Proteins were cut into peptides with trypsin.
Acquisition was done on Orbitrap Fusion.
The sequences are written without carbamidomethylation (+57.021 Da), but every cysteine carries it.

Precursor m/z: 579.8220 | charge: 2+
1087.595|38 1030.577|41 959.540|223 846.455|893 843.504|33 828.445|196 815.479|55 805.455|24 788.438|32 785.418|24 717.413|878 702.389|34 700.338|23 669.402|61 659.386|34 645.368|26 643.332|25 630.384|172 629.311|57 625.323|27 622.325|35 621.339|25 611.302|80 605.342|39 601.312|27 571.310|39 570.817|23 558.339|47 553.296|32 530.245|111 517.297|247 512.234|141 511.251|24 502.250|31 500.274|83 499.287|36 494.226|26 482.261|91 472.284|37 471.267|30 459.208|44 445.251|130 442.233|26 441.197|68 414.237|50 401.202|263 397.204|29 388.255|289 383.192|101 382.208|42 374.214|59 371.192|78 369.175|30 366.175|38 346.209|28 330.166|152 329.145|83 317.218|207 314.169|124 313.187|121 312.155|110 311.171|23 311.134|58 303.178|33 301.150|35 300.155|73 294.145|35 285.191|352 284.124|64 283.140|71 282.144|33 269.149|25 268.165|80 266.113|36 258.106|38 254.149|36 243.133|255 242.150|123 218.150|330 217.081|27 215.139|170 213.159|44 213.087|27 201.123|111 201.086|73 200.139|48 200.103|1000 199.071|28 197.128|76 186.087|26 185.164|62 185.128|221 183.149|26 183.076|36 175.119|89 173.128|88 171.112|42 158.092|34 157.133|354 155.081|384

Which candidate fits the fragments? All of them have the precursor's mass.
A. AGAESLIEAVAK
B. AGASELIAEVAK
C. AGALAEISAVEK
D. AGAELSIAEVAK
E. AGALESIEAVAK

Option E.

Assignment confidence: secure
Interpreted peaks: 218.150 (y2), 317.218 (y3), 388.255 (y4), 517.297 (y5), 630.384 (y6), 717.413 (y7), 846.455 (y8), 959.540 (y9), 1030.577 (y10), 1087.595 (y11), 200.103 (b3), 313.187 (b4), 442.233 (b5), 200.139 (y2-H2O), 201.123 (y2-NH3), 499.287 (y5-H2O), 500.274 (y5-NH3), 828.445 (y8-H2O), 471.267 (y9-H2O^2+), 511.251 (b6-H2O), 285.191 (a4), 414.237 (a5), 570.817 (p-H2O^2+), 571.310 (p-NH3^2+), 157.133 (internal AL-CO), 171.112 (internal AV), 183.076 (internal EA-H2O), 185.128 (internal AL), 199.071 (internal ES-H2O), 201.086 (internal EA), 215.139 (internal LE-CO), 217.081 (internal ES), 242.150 (internal GAL), 243.133 (internal LE), 282.144 (internal EAV-H2O), 300.155 (internal EAV), 312.155 (internal LES-H2O), 314.169 (internal ALE), 330.166 (internal LES), 371.192 (internal GALE), 401.202 (internal ALES), 459.208 (internal ESIE)
Probably mixed in: AALLDHIAQTGSIAAAGR/3 at m/z 579.32, with 175.119 (y1), 303.178 (y3), 374.214 (y4), 445.251 (y5), 558.339 (y6), 621.339 (b6), 645.368 (y7), 702.389 (y8), 805.455 (b8)